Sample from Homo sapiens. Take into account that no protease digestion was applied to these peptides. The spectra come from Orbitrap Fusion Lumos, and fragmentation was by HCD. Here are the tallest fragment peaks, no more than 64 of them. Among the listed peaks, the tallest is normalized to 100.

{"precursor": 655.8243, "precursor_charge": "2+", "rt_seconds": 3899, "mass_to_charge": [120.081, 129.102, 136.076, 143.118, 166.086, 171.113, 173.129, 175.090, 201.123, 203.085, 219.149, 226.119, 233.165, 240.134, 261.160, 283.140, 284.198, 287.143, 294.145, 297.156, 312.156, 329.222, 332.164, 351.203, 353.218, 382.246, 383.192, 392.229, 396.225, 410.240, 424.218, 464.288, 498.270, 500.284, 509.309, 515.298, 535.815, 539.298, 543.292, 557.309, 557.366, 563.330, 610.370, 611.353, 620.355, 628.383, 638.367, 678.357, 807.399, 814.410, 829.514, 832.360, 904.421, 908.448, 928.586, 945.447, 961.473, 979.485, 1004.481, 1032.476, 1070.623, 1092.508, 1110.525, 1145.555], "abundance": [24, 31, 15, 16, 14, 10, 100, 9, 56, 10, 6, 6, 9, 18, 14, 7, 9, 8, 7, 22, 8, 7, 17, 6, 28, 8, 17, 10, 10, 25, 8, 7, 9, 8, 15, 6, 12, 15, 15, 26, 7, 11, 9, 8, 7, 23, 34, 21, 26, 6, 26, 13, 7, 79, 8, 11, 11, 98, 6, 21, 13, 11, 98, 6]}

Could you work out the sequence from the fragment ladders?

The precursor's neutral mass is 1309.634 Da, given m/z 655.8243 and charge 2+.

y-ion ladder, read starting at the C-terminus, from H2O plus a proton (19.018):
y1 166.086: +147.068 = F
y? 563.330: +397.244 = a gap that this step does not resolve
y? 678.357: +115.027 = D
y? 807.399: +129.042 = E
y? 908.448: +101.049 = T
y? 979.485: +71.037 = A
y? 1110.525: +131.040 = M
Subtracting the last y ion from MH+: 200.12 = tentatively L/I + S, or T + V, order unknown

Reading the b ions from the N-terminus, with a proton (1.007) as the start:
b2 201.123: +200.116 = tentatively L/I + S, or T + V, order unknown
b3 332.164: +131.041 = M
b? 904.421: +572.257 = a gap that this step does not resolve
b? 1032.476: +128.055 = Q
b? 1145.555: +113.079 = L/I
Difference between MH+ less water and the last b ion: 147.08 = F

Between the cleavages of b 904.421 and y 563.330, by the precursor mass: 156.10 = R

Reading, N- to C-terminus: {200.116}MATEDRQLF (unresolved stretches are given as masses). L = Leu or Ile.

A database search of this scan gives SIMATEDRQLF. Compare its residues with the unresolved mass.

200.116: SI, 200.116 by calculation
The whole peptide comes to 1309.634 Da, against 1309.634 measured.

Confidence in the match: very strong
Fragment assignments: imm F (120.08), y1 (166.09), a2 (173.13), internal MA-CO (175.09), b2 (201.12), internal MA (203.09), y2-H2O (261.16), b3 (332.16), y4 (563.33), y5 (678.36), y6 (807.40), b8 (904.42), y7 (908.45), y8-H2O (961.47), y8 (979.49), a9 (1004.48), b9 (1032.48), y9-H2O (1092.51), y9 (1110.53), b10 (1145.56)